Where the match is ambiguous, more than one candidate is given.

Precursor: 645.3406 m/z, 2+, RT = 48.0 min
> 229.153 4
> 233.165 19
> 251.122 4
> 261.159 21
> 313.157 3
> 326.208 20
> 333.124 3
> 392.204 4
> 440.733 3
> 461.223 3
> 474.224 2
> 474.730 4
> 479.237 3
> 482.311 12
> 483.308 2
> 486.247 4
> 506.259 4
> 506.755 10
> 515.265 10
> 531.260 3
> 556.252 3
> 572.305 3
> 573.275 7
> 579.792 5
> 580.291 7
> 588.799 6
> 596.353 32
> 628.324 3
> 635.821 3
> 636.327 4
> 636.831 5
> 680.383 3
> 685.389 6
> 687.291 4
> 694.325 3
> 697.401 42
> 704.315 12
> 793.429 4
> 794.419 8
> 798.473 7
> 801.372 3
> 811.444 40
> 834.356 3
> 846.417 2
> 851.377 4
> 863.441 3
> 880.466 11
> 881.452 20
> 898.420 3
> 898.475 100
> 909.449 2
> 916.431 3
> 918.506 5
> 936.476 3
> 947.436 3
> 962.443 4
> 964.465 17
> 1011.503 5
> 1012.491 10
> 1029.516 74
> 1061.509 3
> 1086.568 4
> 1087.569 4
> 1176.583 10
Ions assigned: 229.153 -> y2 +PL, 326.208 -> y3 +P, 482.311 -> y4 +R, 596.353 -> y5 +N, 697.401 -> y6 +T, 811.444 -> y7 +N, 898.475 -> y8 +S, 1029.516 -> y9 +M, 515.265 -> y9++, 1176.583 -> y10 +F, 588.799 -> y10++, 261.159 -> b2 +LF, 392.204 -> b3 +M, 479.237 -> b4 +S, 694.325 -> b6 +NT, 964.465 -> b8 +NR, 1061.509 -> b9 +P, 531.260 -> b9++, 579.792 -> b10++ +P, 680.383 -> y6-NH3, 793.429 -> y7-H2O, 794.419 -> y7-NH3, 880.466 -> y8-H2O, 881.452 -> y8-NH3, 440.733 -> y8-H2O++, 1011.503 -> y9-H2O, 1012.491 -> y9-NH3, 506.259 -> y9-H2O++, 506.755 -> y9-NH3++, 580.291 -> y10-NH3++, 461.223 -> b4-H2O, 947.436 -> b8-NH3, 474.224 -> b8-NH3++, 233.165 -> a2, 936.476 -> a8, 636.327 -> precursor-H2O++, 636.831 -> precursor-NH3++, 333.124 -> int. MSN, 486.247 -> int. NTNR
Shortlist: {"LFMSNTNRPPL": "99%"}
Chemical formula: C57H92N16O16S; Theoretical neutral mass: 1288.6598 Da; Precursor mass error: +5.3 ppm; Backbone bonds with an ion: 10 of 10; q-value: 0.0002; Termini: one end was not made by the enzyme; Order not shown by the fragments: none

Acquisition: The material is from Adineta vaga. The sample: material: whole animal soluble protein extract. enzyme=trypsin. Acquisition instrument: timsTOF Pro.